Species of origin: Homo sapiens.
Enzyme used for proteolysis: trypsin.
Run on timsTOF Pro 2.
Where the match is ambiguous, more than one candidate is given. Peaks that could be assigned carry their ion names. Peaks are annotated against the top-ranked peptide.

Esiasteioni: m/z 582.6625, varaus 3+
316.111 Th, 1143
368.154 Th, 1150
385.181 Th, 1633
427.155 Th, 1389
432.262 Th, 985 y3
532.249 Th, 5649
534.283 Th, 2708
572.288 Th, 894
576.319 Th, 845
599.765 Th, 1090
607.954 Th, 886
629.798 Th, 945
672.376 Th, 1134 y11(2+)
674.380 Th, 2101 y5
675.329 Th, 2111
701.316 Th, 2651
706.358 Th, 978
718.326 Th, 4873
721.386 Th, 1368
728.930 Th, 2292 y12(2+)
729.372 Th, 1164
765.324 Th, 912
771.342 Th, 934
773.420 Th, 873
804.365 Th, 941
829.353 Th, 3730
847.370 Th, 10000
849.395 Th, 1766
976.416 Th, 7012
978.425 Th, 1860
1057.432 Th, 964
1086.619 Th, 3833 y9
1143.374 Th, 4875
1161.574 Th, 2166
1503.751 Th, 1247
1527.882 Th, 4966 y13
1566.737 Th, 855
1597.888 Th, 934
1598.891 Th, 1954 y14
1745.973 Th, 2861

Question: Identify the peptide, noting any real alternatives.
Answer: FAALEKPTTLELKER
Certainty: almost certain

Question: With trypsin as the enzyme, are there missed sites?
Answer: Count: 1. Location: after K13.

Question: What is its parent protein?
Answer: Spectrin beta chain, erythrocytic (SPTB, P11277), residues 2065 to 2079.

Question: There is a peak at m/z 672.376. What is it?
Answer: The signal at m/z 672.376 is annotated y11(2+): the last 11 residues (EKPTTLELKER), charge 2+.

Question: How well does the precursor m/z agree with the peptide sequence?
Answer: The calculated m/z is 582.6647, so the error is -3.8 ppm.